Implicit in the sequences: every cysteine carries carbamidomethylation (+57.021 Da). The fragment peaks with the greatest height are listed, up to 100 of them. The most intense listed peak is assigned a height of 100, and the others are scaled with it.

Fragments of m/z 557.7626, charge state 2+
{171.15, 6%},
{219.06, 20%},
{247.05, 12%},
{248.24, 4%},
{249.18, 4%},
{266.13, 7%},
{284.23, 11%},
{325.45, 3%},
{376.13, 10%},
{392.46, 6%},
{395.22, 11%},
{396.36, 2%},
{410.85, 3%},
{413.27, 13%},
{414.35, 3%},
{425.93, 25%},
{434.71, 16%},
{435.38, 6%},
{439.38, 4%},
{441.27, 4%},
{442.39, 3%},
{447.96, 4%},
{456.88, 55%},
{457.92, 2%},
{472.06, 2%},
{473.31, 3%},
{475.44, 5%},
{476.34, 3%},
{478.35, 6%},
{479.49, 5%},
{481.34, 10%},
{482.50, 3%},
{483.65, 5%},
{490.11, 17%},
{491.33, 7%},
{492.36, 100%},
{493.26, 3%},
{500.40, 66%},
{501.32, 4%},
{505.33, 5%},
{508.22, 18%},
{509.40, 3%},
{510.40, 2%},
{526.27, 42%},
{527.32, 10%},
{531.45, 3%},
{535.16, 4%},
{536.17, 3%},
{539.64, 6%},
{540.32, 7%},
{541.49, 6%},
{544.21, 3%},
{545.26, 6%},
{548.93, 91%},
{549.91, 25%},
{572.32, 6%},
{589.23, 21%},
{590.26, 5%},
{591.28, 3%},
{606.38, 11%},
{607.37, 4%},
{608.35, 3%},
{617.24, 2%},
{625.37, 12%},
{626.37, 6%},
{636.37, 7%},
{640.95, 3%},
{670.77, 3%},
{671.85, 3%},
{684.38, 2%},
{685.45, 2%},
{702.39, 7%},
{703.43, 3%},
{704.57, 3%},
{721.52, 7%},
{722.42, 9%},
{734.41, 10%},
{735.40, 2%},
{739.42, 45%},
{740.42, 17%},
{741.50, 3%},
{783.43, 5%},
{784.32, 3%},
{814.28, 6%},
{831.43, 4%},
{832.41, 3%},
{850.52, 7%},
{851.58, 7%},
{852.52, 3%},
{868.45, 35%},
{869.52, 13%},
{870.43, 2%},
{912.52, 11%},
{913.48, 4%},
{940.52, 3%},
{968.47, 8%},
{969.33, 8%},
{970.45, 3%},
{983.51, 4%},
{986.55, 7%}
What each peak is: 284.23 y2; 413.27 y3; 526.27 y4; 625.37 y5; 739.42 y6; 868.45 y7; 434.71 y7(2+); 500.40 y8(2+); 247.05 b2; 376.13 b3; 490.11 b4; 589.23 b5; 702.39 b6; 831.43 b7; 968.47 b8; 266.13 y2-H2O; 395.22 y3-H2O; 508.22 y4-H2O; 722.42 y6-NH3; 850.52 y7-H2O; 425.93 y7-H2O(2+); 684.38 b6-H2O; 219.06 a2; 548.93 precursor-H2O(2+); 396.36 y3-H2O iso1; 414.35 y3 iso1; 509.40 y4-H2O iso1; 527.32 y4 iso1; 590.26 b5 iso1; 626.37 y5 iso1; 703.43 b6 iso1; 740.42 y6 iso1; 832.41 b7 iso1; 869.52 y7 iso1
Assignment: DMENVLEHK
ID confidence: very strong, 99%
Competing matches: none close
Modified residues: none
Elemental formula: C46H75N13O17S
Monoisotopic mass: 1113.5125 Da
Intensity explained: 55%
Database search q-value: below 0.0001
Observed mass: 1113.511 Da

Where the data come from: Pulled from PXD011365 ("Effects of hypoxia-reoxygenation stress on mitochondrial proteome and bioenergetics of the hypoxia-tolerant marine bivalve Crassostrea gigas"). The biological source of the sample is Magallana gigas. The peptides result from digestion with trypsin. MS2 resolution: low (0.5 m/z tolerance).